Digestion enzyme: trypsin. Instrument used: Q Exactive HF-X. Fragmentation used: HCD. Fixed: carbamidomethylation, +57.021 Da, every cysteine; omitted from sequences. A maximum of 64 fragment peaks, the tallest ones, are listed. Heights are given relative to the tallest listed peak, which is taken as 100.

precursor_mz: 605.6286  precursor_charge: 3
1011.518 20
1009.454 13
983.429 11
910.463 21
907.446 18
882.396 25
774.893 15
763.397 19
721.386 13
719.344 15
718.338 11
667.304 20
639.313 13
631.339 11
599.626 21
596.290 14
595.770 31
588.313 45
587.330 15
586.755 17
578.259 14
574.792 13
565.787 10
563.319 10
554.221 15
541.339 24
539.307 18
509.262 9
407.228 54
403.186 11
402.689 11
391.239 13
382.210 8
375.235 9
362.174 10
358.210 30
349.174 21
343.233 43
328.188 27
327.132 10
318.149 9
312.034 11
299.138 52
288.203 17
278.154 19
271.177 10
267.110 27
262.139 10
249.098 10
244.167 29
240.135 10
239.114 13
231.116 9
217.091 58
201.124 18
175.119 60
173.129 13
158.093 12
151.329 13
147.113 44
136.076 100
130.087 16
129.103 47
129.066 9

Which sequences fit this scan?
HETADIHTFSHGVAHR, probability 0.99

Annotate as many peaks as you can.
m/z 158.093: y1-NH3
m/z 175.119: y1
m/z 239.114: a2
m/z 249.098: b2-H2O
m/z 267.110: b2
m/z 402.689: b7++
m/z 539.307: y5
m/z 554.221: b5
m/z 565.787: y10-H2O++
m/z 574.792: y10++
m/z 599.626: p-H2O+++
m/z 631.339: y11++
m/z 639.313: a6
m/z 667.304: b6
m/z 763.397: y7
m/z 774.893: y14++
m/z 910.463: y8
m/z 1011.518: y9

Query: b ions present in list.
b2, b5, b6 and b7.

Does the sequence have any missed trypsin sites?
It has none.

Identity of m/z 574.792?
m/z 574.792 is labelled y10++, which refers to the last 10 residues (HTFSHGVAHR), charge 2+.

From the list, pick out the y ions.
y1, y5, y7, y8, y9, y10, y11 and y14.